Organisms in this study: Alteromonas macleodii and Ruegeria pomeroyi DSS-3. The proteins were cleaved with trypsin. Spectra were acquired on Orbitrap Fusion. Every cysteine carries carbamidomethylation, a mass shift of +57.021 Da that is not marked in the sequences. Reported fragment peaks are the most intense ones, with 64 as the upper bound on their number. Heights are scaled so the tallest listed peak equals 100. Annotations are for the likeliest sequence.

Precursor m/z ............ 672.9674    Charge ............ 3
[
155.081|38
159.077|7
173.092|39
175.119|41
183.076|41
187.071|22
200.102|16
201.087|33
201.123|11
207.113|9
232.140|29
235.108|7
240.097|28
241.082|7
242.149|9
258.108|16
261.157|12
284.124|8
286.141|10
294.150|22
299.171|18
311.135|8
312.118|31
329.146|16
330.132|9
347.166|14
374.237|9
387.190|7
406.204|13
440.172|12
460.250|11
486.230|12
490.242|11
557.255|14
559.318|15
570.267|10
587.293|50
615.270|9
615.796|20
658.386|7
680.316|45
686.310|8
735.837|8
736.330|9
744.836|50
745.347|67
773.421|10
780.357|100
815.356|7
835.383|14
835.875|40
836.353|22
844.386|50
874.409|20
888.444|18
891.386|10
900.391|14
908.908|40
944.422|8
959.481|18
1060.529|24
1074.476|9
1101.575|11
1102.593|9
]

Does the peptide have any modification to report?
No.

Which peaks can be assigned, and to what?
175.119 y(1)+ | 490.242 y(3)+ | 587.293 y(4)+ | 294.150 y(4)++ | 874.409 y(7)+ | 1074.476 y(9)+ | 615.796 y(10)++ | 680.316 y(11)++ | 744.836 y(12)++ | 780.357 y(13)++ | 844.386 y(14)++ | 908.908 y(15)++ | 944.422 y(16)++ | 201.087 b(2)+ | 330.132 b(3)+ | 570.267 y(4)-NH3+ | 735.837 y(12)-H2O++ | 736.330 y(12)-NH3++ | 835.383 y(14)-H2O++ | 835.875 y(14)-NH3++ | 900.391 y(15)-NH3++ | 183.076 b(2)-H2O+ | 312.118 b(3)-H2O+ | 440.172 b(4)-H2O+ | 173.092 a(2)+ | 159.077 internal-AS | 200.102 internal-QA | 240.097 internal-EQ-H2O | 258.108 internal-EQ | 311.135 internal-AEQ-H2O | 329.146 internal-AEQ | 486.230 internal-AEER

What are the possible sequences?
EAEQAEERAEEASPWER
Chance of being right: 99%

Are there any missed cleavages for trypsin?
1 missed, following R8.